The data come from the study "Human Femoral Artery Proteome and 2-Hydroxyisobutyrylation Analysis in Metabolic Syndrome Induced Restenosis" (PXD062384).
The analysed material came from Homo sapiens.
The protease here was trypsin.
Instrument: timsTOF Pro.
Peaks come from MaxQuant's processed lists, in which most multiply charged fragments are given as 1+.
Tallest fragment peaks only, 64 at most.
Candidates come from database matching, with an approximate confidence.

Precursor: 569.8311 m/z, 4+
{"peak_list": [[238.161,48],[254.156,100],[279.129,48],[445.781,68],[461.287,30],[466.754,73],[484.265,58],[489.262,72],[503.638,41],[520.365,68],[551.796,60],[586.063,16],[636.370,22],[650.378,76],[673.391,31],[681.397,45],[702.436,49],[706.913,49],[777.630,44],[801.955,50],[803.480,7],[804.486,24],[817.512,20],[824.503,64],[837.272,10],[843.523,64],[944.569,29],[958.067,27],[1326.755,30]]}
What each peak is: y14^2 (650.38)
Call: TPPPELLQTLTAVGGIGQLTAAK - low, 55%; or anything else - low, 45%
Neutral mass: 2275.295 Da